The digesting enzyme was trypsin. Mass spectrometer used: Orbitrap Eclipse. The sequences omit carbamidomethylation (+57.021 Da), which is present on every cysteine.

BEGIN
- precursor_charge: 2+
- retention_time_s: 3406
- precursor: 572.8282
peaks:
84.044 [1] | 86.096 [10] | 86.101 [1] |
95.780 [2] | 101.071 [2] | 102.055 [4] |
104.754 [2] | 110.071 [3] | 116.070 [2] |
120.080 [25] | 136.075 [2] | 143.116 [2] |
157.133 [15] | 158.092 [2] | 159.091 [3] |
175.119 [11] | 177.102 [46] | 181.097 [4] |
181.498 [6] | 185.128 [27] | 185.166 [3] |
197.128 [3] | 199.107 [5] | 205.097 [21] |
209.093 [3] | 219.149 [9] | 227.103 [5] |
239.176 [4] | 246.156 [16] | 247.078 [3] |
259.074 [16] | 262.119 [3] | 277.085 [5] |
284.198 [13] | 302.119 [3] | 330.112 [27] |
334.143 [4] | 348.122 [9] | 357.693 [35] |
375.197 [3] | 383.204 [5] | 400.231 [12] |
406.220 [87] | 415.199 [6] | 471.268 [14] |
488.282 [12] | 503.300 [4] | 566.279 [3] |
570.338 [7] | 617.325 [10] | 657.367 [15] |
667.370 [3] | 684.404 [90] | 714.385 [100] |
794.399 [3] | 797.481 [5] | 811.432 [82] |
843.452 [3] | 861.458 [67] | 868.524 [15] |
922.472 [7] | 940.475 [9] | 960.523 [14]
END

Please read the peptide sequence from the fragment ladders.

Converting the precursor at m/z 572.8282 (2+) to neutral mass gives 1143.642 Da.

y-ion ladder, read starting at the C-terminus, from H2O plus a proton (19.018):
y1 175.119: +156.101 = R
y3 400.231: +225.112 = a gap (could be P + Q, in either order)
y4 471.268: +71.037 = A
y5 570.338: +99.070 = V
y6 657.367: +87.029 = S
y7 714.385: +57.018 = G
y8 861.458: +147.073 = F
y9 960.523: +99.065 = V
Delta mass, final y ion to intact peptide (MH+): 184.13 = a gap (could be A + L/I, in either order)

b series, reading in from the N-terminus, initial value a proton (1.007):
b2 185.128: +184.121 = a gap (could be A + L/I, in either order)
b3 284.198: +99.070 = V
b5 488.282: +204.084 = a gap (could be F + G, in either order)

Sequence with mass gaps: <gap 184.121>VFGSVA<gap 225.112>R.

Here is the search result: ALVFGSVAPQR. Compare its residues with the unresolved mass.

- AL: calculated 184.121, observed 184.121
- PQ: calculated 225.111, observed 225.112
Peptide mass: 1143.640 Da (calculated).

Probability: 99%
Fragment annotation: 84.044 is imm. Q-NH3, 86.096 is imm. L/I, 101.071 is imm. Q, 120.080 is imm. F, 157.133 is a2, 158.092 is y1-NH3, 175.119 is y1, 185.128 is b2, 284.198 is b3, 357.693 is y7^2, 383.204 is y3-NH3, 400.231 is y3, 471.268 is y4, 488.282 is b5, 570.338 is y5, 657.367 is y6, 714.385 is y7, 843.452 is y8-H2O, 861.458 is y8, 960.523 is y9
Likely co-fragmented peptide: GFEPPELEAR/2 at m/z 572.79, with 205.097 is b2, 246.156 is y2, 334.143 is b3, 375.197 is y3, 617.325 is y5, 811.432 is y7, 940.475 is y8